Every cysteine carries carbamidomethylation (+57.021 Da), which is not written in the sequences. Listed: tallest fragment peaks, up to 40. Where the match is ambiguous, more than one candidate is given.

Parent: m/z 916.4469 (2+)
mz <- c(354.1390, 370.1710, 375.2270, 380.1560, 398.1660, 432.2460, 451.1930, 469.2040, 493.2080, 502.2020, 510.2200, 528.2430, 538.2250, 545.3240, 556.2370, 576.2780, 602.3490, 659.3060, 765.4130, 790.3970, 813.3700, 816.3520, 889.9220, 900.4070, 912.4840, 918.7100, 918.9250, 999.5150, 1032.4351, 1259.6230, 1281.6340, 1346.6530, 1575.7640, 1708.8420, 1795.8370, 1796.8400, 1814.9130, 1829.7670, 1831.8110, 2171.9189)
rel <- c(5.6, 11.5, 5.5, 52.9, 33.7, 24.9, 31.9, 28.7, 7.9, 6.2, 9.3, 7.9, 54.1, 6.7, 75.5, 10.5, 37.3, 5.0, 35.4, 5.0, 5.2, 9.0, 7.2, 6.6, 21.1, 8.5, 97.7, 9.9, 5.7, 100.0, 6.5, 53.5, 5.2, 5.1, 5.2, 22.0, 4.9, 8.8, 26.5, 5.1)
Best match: QQGTASPYSFYGIGDIK (almost certain, 99%)
Mods: none
Calculated monoisotopic mass: 1830.8788 Da
Mass error: +0.2 ppm
Backbone bonds with an ion: 10 of 16
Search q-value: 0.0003
Protein: Long-chain fatty acid transport protein (BKM63_08050, A0A1J7BVW5)
Position in protein: 20-36
Organism: Flavobacterium johnsoniae
Precursor neutral mass: 1830.879 Da
Fragment assignments: y3+ (375.2270), b4-NH3+ (398.1660), y4+ (432.2460), b5-NH3+ (469.2040), y5+ (545.3240), b6-NH3+ (556.2370), y6+ (602.3490), y7+ (765.4130), b8-NH3+ (816.3520), y8+ (912.4840), y9+ (999.5150), y11+ (1259.6230), y12+ (1346.6530), y15+ (1575.7640)

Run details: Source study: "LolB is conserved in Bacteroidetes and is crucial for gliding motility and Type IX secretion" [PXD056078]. Taxon: Flavobacterium johnsoniae. Proteolysis was carried out with trypsin. Data were collected on timsTOF Pro.